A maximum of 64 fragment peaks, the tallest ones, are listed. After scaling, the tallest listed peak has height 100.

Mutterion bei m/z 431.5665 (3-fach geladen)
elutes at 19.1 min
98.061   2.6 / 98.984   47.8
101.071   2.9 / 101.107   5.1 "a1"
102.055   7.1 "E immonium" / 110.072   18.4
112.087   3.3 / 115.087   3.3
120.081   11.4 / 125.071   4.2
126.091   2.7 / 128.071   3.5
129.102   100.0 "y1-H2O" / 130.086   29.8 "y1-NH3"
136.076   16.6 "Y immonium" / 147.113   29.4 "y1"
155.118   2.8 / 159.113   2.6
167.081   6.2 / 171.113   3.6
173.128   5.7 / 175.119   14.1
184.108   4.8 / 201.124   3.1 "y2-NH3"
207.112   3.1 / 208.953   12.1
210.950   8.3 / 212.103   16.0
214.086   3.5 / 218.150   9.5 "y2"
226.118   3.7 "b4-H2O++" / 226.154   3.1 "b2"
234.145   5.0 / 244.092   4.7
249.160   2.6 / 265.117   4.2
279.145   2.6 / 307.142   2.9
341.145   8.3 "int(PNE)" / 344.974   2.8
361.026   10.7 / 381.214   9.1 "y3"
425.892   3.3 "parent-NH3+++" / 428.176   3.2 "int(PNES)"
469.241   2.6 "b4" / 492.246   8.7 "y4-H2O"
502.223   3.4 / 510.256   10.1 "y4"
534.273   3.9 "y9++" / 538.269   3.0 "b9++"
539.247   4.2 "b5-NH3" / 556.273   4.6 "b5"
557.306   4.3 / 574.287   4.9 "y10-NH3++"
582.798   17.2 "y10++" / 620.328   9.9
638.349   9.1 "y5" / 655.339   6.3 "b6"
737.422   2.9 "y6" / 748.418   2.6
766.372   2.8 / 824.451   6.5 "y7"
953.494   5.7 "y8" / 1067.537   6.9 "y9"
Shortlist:
1. KPNESVKEYAK, probability 99%
PTMs: none; Chemical formula: C57H93N15O19; Calculated monoisotopic mass: 1291.6772 Da; Precursor error: +0.4 ppm; Backbone bonds with an ion: 10 of 10; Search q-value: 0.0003; Organism: Saccharomyces cerevisiae; Neutral mass: 1291.678 Da; Residues the ladder does not order: none

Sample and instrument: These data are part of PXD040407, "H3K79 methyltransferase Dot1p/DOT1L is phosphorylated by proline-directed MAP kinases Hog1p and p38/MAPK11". Sample origin: Saccharomyces cerevisiae. The peptides come from proteins digested with trypsin. Note that the instrument was Q Exactive HF.